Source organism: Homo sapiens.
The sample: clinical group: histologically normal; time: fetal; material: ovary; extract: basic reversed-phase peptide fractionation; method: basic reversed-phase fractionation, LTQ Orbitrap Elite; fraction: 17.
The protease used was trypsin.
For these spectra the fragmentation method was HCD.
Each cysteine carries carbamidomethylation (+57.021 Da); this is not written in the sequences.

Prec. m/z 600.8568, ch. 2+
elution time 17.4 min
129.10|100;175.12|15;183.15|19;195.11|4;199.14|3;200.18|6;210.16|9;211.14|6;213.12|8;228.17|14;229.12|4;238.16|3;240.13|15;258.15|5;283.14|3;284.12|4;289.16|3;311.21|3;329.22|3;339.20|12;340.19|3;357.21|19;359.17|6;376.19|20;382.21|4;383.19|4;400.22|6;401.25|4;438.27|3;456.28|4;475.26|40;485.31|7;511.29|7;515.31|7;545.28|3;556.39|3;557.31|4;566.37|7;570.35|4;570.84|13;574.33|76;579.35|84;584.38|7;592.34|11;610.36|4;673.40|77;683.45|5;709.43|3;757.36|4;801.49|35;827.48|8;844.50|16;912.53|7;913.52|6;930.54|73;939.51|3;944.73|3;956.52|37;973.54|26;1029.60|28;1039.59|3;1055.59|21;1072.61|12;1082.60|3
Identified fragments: y1 = 175.12, int. VV = 199.14, a2 = 200.18, b2-H2O = 210.16, b2-NH3 = 211.14, b2 = 228.17, int. VE = 229.12, y2 = 289.16, a3 = 329.22, b3-H2O = 339.20, b3-NH3 = 340.19, b3 = 357.21, y3-NH3 = 359.17, y3 = 376.19, int. VEK[+43.0058]-H2O = 382.21, int. VEK[+43.0058] = 400.22, y4 = 475.26, b4-NH3 = 511.29, y5-NH3 = 557.31, y5 = 574.33, precursor-NH3++ = 592.34, b5-NH3 = 610.36, y6 = 673.40, b6-NH3 = 709.43, y7-NH3 = 827.48, y7 = 844.50, y8-NH3 = 956.52, y8 = 973.54, y9-NH3 = 1055.59, y9 = 1072.61
Best candidate: KVEK[+43.0058]VVVSNR
Assignment confidence: 60%
Alternative assignments: [+43.0058]-KVEKVVVSNR [40%]
The site of the modification is ambiguous.
Source protein: Heat shock protein HSP 90-alpha (HSP90AA1, P07900) | Protein positions: 582-591 | Protein's organism: Homo sapiens